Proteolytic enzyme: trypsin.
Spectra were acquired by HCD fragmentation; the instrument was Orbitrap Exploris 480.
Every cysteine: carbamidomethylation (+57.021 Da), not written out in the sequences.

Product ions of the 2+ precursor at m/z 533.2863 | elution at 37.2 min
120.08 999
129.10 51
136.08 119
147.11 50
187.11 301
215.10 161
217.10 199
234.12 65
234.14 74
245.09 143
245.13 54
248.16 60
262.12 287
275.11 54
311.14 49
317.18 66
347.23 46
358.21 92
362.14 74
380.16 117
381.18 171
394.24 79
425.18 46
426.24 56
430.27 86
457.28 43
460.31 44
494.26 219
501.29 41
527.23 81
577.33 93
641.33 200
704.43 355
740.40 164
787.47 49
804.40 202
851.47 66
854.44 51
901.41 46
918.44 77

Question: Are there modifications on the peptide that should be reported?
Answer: Yes; oxidation on M3.

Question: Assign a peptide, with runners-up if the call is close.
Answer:
#1 DVM(+15.99)PFLVTK [0.99]

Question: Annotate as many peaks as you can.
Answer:
120.08 → F immonium
129.10 → y1-H2O
147.11 → y1
187.11 → a2
215.10 → b2
245.13 → int PF
248.16 → y2
347.23 → y3
358.21 → int PFL
362.14 → b3
394.24 → y7-CH4SO^2
426.24 → y7^2
457.28 → int PFLV
460.31 → y4
501.29 → parent-CH4SO^2
704.43 → y6
787.47 → y7-CH4SO
851.47 → y7
Probable co-eluting peptide: FNYFIM(+15.99)SK (2+), giving y2 234.14, b2 262.12, y3 381.18, b3 425.18, y4 494.26, y5 641.33, y6 804.40, y7 918.44